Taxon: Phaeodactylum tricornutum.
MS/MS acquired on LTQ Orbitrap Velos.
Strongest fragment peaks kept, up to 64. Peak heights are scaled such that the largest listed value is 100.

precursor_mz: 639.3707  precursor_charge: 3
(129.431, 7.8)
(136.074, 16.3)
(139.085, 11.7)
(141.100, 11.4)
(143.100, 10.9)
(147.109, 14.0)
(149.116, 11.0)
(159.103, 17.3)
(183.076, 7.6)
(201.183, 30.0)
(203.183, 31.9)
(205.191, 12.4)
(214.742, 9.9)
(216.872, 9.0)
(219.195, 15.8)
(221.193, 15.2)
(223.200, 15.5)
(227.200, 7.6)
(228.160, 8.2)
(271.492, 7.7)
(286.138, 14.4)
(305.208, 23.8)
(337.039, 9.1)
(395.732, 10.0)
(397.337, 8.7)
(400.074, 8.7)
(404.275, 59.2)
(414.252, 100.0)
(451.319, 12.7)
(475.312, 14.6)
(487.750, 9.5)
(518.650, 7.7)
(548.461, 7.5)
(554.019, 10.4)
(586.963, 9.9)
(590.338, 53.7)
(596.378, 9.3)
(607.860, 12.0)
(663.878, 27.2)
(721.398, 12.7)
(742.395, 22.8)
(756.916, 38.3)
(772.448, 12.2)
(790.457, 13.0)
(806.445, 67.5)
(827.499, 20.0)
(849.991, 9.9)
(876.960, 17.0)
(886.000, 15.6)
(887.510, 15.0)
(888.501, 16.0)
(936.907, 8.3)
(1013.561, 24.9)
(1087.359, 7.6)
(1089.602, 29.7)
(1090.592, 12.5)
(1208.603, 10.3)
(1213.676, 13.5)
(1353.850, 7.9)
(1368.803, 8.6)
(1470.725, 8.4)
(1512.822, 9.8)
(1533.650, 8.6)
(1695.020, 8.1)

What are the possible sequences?
(+304.21)-VADISLADYGRK(+304.21)
Match probability: 99%
Runners-up: n/a

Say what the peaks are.
136.074  Imm-Y
305.208  intact tag
404.275  b1
414.252  y4^2
451.319  y1
475.312  b2
590.338  b3
663.878  y9^2
721.398  y10^2
756.916  y11^2
772.448  b5-H2O
790.457  b5
827.499  y4
1013.561  y6
1089.602  b8
1090.592  b8 13C
1213.676  y8
1512.822  y11

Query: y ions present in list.
y1, y4, y6, y8, y9, y10 and y11.

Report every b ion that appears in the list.
b1, b2, b3, b5 and b8.

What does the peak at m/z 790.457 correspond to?
The annotation at m/z 790.457 is b5, which stands for the first 5 residues (VADIS), charge 1+.